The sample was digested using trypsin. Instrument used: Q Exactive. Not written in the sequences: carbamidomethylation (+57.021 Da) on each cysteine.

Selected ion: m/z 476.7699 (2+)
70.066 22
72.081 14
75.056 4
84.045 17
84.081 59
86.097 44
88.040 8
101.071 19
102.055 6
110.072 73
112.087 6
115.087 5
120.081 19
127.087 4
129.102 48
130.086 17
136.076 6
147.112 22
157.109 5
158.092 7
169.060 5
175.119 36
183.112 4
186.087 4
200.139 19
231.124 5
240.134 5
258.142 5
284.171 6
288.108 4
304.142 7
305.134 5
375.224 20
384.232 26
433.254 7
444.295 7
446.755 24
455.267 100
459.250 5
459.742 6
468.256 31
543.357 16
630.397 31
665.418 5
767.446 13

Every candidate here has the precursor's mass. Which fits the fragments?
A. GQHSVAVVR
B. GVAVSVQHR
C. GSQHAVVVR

GQHSVAVVR, choice A. In terms of matched b and y ions, the counts are 7 for A, 1 for B and 2 for C.

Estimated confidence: very high
Ions assigned:
72.08,imm V
84.05,imm Q-NH3
101.07,imm Q
110.07,imm H
112.09,imm R-NH3
157.11,y1-H2O
158.09,a2
169.06,b2-NH3
175.12,y1
186.09,b2
305.13,b3-H2O
375.22,y7-H2O++
384.23,y7++
444.30,y4
468.26,precursor-NH3++
543.36,y5
630.40,y6
767.45,y7